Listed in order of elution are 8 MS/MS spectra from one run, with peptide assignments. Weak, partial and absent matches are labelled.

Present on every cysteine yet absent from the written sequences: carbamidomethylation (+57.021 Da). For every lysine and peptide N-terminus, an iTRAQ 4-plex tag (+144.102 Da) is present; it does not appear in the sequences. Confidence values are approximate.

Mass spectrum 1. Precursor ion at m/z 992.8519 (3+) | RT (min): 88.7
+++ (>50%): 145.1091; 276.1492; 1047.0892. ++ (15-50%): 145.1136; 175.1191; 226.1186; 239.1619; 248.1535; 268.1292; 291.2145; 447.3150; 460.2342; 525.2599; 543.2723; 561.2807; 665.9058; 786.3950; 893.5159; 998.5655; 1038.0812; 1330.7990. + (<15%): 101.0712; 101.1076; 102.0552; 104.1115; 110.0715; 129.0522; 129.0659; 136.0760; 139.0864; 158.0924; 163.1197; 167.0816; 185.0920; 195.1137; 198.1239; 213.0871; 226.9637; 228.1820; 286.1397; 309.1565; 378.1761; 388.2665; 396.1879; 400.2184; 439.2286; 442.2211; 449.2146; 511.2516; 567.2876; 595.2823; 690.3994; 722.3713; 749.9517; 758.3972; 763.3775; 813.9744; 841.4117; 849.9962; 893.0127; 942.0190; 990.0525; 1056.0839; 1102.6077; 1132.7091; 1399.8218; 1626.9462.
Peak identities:
| m/z | ion |
|---|---|
| 175.1191 | y1 +R |
| 447.3150 | y2 +K |
| 690.3994 | y4 +NE |
| 1132.7091 | y7 +GIK |
| 1330.7990 | y9 +PT |
| 665.9058 | y9++ |
| 276.1492 | b1 +M |
| 460.2342 | b3 +PS |
| 561.2807 | b4 +T |
| 786.3950 | b6 +PQ |
| 158.0924 | y1-NH3 |
| 1399.8218 | y10-H3PO4 |
| 749.9517 | y11-H3PO4++ |
| 1626.9462 | y13-H3PO4 |
| 813.9744 | y13-H3PO4++ |
| 893.0127 | y15-H3PO4++ |
| 998.5655 | y17-H3PO4++ |
| 1047.0892 | y18-H3PO4++ |
| 442.2211 | b3-H2O |
| 543.2723 | b4-H2O |
| 248.1535 | a1 |
| 758.3972 | a6 |
| 129.0659 | internal AG |
| 167.0816 | internal PS-H2O |
| 185.0920 | internal PS |
| 195.1137 | internal PP |
| 198.1239 | internal PQ-CO |
| 226.1186 | internal PQ |
| 268.1292 | internal PST-H2O |
| 286.1397 | internal PST |
| 309.1565 | internal PPN |
| 396.1879 | internal PPNS |
| 511.2516 | internal PSTPQ |
| 101.0712 | imm Q |
| 102.0552 | imm E |
| 145.1091 | cleaved tag |
| 893.5159 | y15-H3PO4++ isotope |
Suggested sequence: MPSTPQPPNSAGAVS[Phospho]PTGIKNEKR, probability 0.99

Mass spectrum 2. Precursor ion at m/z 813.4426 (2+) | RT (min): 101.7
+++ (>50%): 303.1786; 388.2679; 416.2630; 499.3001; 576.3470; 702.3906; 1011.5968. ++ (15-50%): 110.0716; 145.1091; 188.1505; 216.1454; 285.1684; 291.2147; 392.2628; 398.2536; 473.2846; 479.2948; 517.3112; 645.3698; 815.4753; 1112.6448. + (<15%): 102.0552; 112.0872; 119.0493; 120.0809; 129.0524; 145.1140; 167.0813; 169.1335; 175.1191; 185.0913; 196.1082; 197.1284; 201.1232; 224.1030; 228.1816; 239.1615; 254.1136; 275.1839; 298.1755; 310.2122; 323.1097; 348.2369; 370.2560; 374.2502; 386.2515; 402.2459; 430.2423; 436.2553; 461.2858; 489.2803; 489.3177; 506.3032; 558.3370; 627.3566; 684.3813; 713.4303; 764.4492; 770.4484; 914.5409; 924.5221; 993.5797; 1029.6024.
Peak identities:
| m/z | ion |
|---|---|
| 291.2147 | y1 +K |
| 392.2628 | y2 +T |
| 479.2948 | y3 +S |
| 576.3470 | y4 +P |
| 216.1454 | b1 +A |
| 303.1786 | b2 +S |
| 416.2630 | b3 +I |
| 517.3112 | b4 +T |
| 713.4303 | b6 +PV |
| 374.2502 | y2-H2O |
| 461.2858 | y3-H2O |
| 558.3370 | y4-H2O |
| 645.3698 | y5-H3PO4 |
| 702.3906 | y6-H3PO4 |
| 815.4753 | y7-H3PO4 |
| 914.5409 | y8-H3PO4 |
| 1011.5968 | y9-H3PO4 |
| 506.3032 | y9-H3PO4++ |
| 1112.6448 | y10-H3PO4 |
| 285.1684 | b2-H2O |
| 398.2536 | b3-H2O |
| 499.3001 | b4-H2O |
| 188.1505 | a1 |
| 275.1839 | a2 |
| 388.2679 | a3 |
| 489.3177 | a4 |
| 764.4492 | prec-H3PO4++ |
| 167.0813 | internal PS-H2O |
| 169.1335 | internal PV-CO |
| 185.0913 | internal PS |
| 197.1284 | internal PV |
| 201.1232 | internal SI |
| 298.1755 | internal TPV |
| 310.2122 | internal PVL |
| 145.1091 | cleaved tag |
Suggested sequence: ASITPVLGS[Phospho]PSTK, probability 0.99

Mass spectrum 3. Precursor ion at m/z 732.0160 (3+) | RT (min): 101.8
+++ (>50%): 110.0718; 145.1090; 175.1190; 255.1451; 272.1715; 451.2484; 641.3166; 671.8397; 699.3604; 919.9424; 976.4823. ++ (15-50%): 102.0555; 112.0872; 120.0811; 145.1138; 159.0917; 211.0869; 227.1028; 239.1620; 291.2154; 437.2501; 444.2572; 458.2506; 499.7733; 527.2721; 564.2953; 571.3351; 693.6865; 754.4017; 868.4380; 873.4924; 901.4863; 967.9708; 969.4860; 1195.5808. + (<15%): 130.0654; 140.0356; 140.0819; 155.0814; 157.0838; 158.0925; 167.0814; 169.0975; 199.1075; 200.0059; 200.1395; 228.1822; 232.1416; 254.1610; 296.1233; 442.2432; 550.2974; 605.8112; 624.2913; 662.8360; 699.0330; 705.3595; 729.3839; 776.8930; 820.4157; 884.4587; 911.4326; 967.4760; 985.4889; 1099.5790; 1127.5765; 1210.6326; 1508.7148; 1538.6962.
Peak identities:
| m/z | ion |
|---|---|
| 175.1190 | y1 +R |
| 272.1715 | y2 +P |
| 458.2506 | y3 +W |
| 901.4863 | b7 |
| 451.2484 | b7++ |
| 499.7733 | b8++ +P |
| 1127.5765 | b9 +E |
| 564.2953 | b9++ |
| 671.8397 | b11++ +TN |
| 158.0925 | y1-NH3 |
| 254.1610 | y2-H2O |
| 255.1451 | y2-NH3 |
| 527.2721 | y4-H3PO4 |
| 641.3166 | y5-H3PO4 |
| 754.4017 | y6-H3PO4 |
| 868.4380 | y7-H3PO4 |
| 969.4860 | y8-H3PO4 |
| 1195.5808 | y10-H3PO4 |
| 1508.7148 | y13-H3PO4 |
| 919.9424 | y16-H3PO4++ |
| 571.3351 | b4-NH3 |
| 884.4587 | b7-NH3 |
| 442.2432 | b7-H2O++ |
| 605.8112 | b10-H2O++ |
| 662.8360 | b11-H2O++ |
| 776.8930 | b13-NH3++ |
| 873.4924 | a7 |
| 699.3604 | prec-H3PO4+++ |
| 199.1075 | internal EP-CO |
| 227.1028 | internal EP |
| 102.0555 | imm E |
| 112.0872 | imm R-NH3 |
| 159.0917 | imm W |
| 145.1090 | cleaved tag |
Suggested sequence: LSSRPSEPETNLNS[Phospho]WPR, probability 0.99

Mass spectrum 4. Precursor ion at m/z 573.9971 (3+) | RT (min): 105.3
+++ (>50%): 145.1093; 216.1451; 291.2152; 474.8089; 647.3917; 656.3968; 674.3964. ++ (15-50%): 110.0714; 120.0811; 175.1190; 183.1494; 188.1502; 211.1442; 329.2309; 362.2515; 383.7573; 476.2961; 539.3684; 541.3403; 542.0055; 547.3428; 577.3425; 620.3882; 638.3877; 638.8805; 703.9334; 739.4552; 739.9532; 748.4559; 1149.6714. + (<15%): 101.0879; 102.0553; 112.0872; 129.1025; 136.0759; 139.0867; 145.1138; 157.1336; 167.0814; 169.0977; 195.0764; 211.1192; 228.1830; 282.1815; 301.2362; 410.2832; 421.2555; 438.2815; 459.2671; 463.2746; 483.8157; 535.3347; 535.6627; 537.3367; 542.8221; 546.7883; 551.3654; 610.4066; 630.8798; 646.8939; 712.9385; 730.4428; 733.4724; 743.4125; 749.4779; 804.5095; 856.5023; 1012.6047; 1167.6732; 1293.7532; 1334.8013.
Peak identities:
| m/z | ion |
|---|---|
| 291.2152 | y1 +K |
| 362.2515 | y2 +A |
| 476.2961 | y3 +N |
| 577.3425 | y4 +T |
| 674.3964 | y5 +P |
| 216.1451 | b1 +A |
| 329.2309 | b2 +L |
| 539.3684 | b4 +PL |
| 610.4066 | b5 +A |
| 383.7573 | b6++ +R |
| 459.2671 | y3-NH3 |
| 743.4125 | y6-H3PO4 |
| 856.5023 | y7-H3PO4 |
| 1012.6047 | y8-H3PO4 |
| 546.7883 | y8-H2O++ |
| 647.3917 | y11-H3PO4++ |
| 703.9334 | y12-H3PO4++ |
| 749.4779 | b6-NH3 |
| 474.8089 | b8-H3PO4++ |
| 630.8798 | b11-H3PO4++ |
| 188.1502 | a1 |
| 301.2362 | a2 |
| 541.3403 | prec-H3PO4+++ |
| 183.1494 | internal LP-CO |
| 211.1442 | internal LP |
| 282.1815 | internal PLA |
| 438.2815 | internal PLAR |
| 551.3654 | internal PLARL |
| 112.0872 | imm R-NH3 |
| 145.1093 | cleaved tag |
Suggested sequence: ALPLARLS[Phospho]PTNAK, probability 0.99

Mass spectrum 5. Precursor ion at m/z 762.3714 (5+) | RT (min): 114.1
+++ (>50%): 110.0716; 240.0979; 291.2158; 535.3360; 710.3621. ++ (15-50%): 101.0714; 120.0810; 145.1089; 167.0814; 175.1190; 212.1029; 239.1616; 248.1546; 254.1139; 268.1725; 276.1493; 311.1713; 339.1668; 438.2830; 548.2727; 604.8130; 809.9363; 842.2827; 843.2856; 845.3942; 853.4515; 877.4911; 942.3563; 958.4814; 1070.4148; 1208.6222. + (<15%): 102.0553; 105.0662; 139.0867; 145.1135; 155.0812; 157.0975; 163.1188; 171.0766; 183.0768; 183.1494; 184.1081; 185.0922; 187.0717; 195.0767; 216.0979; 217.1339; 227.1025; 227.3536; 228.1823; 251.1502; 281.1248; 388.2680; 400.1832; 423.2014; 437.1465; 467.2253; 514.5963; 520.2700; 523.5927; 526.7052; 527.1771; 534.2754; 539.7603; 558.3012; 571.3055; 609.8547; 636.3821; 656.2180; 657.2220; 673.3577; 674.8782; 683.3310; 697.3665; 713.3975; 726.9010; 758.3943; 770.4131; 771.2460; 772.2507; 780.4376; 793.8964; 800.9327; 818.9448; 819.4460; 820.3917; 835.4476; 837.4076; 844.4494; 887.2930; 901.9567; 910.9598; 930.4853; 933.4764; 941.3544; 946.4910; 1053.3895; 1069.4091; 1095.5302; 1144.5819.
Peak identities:
| m/z | ion |
|---|---|
| 291.2158 | y1 +K |
| 438.2830 | y2 +F |
| 535.3360 | y3 +P |
| 268.1725 | y3++ |
| 636.3821 | y4 +T |
| 780.4376 | y6 +GS |
| 877.4911 | y7 +P |
| 726.9010 | y11++ |
| 770.4131 | y12++ +S |
| 818.9448 | y13++ +P |
| 276.1493 | b1 +M |
| 845.3942 | b6 |
| 958.4814 | b7 +L |
| 1095.5302 | b8 +H |
| 548.2727 | b8++ |
| 1208.6222 | b9 +L |
| 604.8130 | b9++ |
| 710.3621 | b11++ +PN |
| 609.8547 | y9-H2O++ |
| 674.8782 | y10-NH3++ |
| 809.9363 | y13-H2O++ |
| 853.4515 | y14-H3PO4++ |
| 910.9598 | y15-H3PO4++ |
| 946.4910 | y16-H3PO4++ |
| 539.7603 | b8-NH3++ |
| 793.8964 | b13-NH3++ |
| 837.4076 | b14-NH3++ |
| 248.1546 | a1 |
| 930.4853 | a7 |
| 155.0812 | internal PG |
| 157.0975 | internal PS-CO |
| 167.0814 | internal PS-H2O |
| 184.1081 | internal PN-CO |
| 185.0922 | internal PS |
| 187.0717 | internal AD |
| 212.1029 | internal PN |
| 216.0979 | internal TN |
| 227.1025 | internal PE |
| 251.1502 | internal LH |
| 400.1832 | internal PSSQ |
| 683.3310 | internal PETNQL |
| 101.0714 | imm Q |
| 102.0553 | imm E |
| 110.0716 | imm H |
| 120.0810 | imm F |
| 145.1089 | cleaved tag |
| 819.4460 | y13++ isotope |
Suggested sequence: MPETNQLHLPNPSSQADS[Phospho]PSSEKSPGSTPFK, probability 0.75; alternatively MPETNQLHLPNPSSQADSPSSEKS[Phospho]PGSTPFK, probability 0.15; alternatively MPETNQLHLPNPSSQADSPS[Phospho]SEKSPGSTPFK, probability 0.05

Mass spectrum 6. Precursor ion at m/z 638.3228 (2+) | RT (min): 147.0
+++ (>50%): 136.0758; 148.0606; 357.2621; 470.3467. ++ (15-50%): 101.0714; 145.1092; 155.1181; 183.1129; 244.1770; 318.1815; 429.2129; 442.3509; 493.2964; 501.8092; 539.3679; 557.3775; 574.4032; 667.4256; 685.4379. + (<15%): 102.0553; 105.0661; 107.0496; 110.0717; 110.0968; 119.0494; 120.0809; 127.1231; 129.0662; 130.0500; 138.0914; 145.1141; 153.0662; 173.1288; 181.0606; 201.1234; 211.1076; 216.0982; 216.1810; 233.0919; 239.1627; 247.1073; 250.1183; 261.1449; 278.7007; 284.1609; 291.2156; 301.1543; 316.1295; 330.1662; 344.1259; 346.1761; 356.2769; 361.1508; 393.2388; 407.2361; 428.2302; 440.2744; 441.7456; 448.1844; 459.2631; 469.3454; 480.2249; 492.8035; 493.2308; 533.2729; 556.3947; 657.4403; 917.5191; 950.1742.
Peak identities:
| m/z | ion |
|---|---|
| 148.0606 | y1 +E |
| 261.1449 | y2 +L |
| 244.1770 | b1 +V |
| 357.2621 | b2 +L |
| 470.3467 | b3 +L |
| 557.3775 | b4 +S |
| 685.4379 | b5 +Q |
| 130.0500 | y1-H2O |
| 330.1662 | y3-H3PO4 |
| 493.2308 | y4-H3PO4 |
| 539.3679 | b4-H2O |
| 667.4256 | b5-H2O |
| 917.5191 | b7-H3PO4 |
| 216.1810 | a1 |
| 442.3509 | a3 |
| 657.4403 | a5 |
| 173.1288 | internal LS-CO |
| 183.1129 | internal LS-H2O |
| 201.1234 | internal LS |
| 216.0982 | internal SQ |
| 101.0714 | imm Q |
| 102.0553 | imm E |
| 136.0758 | imm Y |
| 145.1092 | cleaved tag |
Suggested sequence: VLLSQYS[Phospho]LE, probability 0.99

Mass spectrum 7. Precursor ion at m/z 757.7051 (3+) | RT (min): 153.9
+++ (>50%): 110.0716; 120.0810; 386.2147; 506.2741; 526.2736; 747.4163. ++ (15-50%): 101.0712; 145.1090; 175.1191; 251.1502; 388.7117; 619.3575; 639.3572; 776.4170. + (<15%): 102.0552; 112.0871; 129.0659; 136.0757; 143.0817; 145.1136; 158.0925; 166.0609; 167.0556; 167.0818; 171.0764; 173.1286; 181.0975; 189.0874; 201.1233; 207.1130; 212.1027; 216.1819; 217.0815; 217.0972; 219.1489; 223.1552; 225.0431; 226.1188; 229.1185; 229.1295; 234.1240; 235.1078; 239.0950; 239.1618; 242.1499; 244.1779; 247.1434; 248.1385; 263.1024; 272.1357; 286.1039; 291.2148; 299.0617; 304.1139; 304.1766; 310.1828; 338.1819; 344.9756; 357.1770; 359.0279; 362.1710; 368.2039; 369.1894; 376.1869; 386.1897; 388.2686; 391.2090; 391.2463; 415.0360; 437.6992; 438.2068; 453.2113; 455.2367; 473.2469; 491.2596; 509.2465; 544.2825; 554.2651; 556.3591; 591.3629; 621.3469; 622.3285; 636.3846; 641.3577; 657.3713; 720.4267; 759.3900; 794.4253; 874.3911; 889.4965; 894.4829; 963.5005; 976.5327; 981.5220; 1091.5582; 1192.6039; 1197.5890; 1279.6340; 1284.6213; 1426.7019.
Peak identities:
| m/z | ion |
|---|---|
| 175.1191 | y1 +R |
| 386.2147 | y3 +PN |
| 874.3911 | y7 |
| 437.6992 | y7++ |
| 244.1779 | b1 +V |
| 391.2463 | b2 +F |
| 506.2741 | b3 +D |
| 619.3575 | b4 +L |
| 747.4163 | b5 +Q |
| 894.4829 | b6 +F |
| 981.5220 | b7 +S |
| 1197.5890 | b9 +TD |
| 1284.6213 | b10 +S |
| 158.0925 | y1-NH3 |
| 272.1357 | y2-NH3 |
| 368.2039 | y3-H2O |
| 369.1894 | y3-NH3 |
| 455.2367 | y4-H3PO4 |
| 526.2736 | y5-H3PO4 |
| 304.1139 | y5-NH3++ |
| 639.3572 | y6-H3PO4 |
| 776.4170 | y7-H3PO4 |
| 388.7117 | y7-H3PO4++ |
| 889.4965 | y8-H3PO4 |
| 976.5327 | y9-H3PO4 |
| 1091.5582 | y10-H3PO4 |
| 1192.6039 | y11-H3PO4 |
| 1279.6340 | y12-H3PO4 |
| 1426.7019 | y13-H3PO4 |
| 963.5005 | b7-H2O |
| 216.1819 | a1 |
| 591.3629 | a4 |
| 171.0764 | internal ST-H2O |
| 173.1286 | internal SI-CO |
| 189.0874 | internal ST |
| 201.1233 | internal SI |
| 207.1130 | internal FS-CO |
| 212.1027 | internal PN |
| 217.0815 | internal TD |
| 217.0972 | internal FS-H2O |
| 223.1552 | internal IH-CO |
| 229.1185 | internal DL |
| 235.1078 | internal FS |
| 242.1499 | internal LQ |
| 251.1502 | internal IH |
| 263.1024 | internal FD |
| 338.1819 | internal SIH |
| 357.1770 | internal DLQ |
| 376.1869 | internal FDL |
| 453.2113 | internal DSIH |
| 101.0712 | imm Q |
| 110.0716 | imm H |
| 112.0871 | imm R-NH3 |
| 120.0810 | imm F |
| 145.1090 | cleaved tag |
Suggested sequence: VFDLQFSTDSIHLAS[Phospho]PNR, probability 0.99

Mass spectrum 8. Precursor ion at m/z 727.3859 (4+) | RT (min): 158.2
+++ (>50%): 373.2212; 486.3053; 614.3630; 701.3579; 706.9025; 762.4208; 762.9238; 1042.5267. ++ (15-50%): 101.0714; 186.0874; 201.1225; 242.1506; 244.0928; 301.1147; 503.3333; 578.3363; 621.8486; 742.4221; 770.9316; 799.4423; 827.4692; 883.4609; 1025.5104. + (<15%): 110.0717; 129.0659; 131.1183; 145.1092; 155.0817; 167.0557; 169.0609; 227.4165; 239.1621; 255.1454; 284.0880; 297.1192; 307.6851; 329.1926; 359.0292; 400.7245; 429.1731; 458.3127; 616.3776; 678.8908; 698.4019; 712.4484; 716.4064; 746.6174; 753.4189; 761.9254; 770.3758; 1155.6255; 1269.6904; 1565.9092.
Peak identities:
| m/z | ion |
|---|---|
| 329.1926 | y3 +GPR |
| 701.3579 | y7 |
| 373.2212 | b2 +LD |
| 486.3053 | b3 +L |
| 614.3630 | b4 +Q |
| 742.4221 | b5 +Q |
| 799.4423 | b6 +G |
| 1042.5267 | b8 +QD |
| 255.1454 | y2-NH3 |
| 770.3758 | y8-H3PO4 |
| 883.4609 | y9-H3PO4 |
| 578.3363 | y10-H3PO4++ |
| 621.8486 | y11-H3PO4++ |
| 706.9025 | y13-H3PO4++ |
| 770.9316 | y14-H3PO4++ |
| 827.4692 | y15-H3PO4++ |
| 1025.5104 | b8-NH3 |
| 458.3127 | a3 |
| 155.0817 | internal GP |
| 186.0874 | internal QG |
| 201.1225 | internal LS |
| 242.1506 | internal LQ |
| 244.0928 | internal QD |
| 301.1147 | internal GQD |
| 429.1731 | internal QGQD |
| 101.0714 | imm Q |
| 145.1092 | cleaved tag |
Suggested sequence: LDLQQGQDLLQGLSKLS[Phospho]PSTSGPR, probability 0.99

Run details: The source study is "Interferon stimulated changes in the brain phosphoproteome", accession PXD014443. The origin of the sample is Mus musculus. Sample details: material: primary astrocytes; extract: singly phosphorylated peptides; fraction: 2. Protease for the digest: trypsin. Instrument: Q Exactive.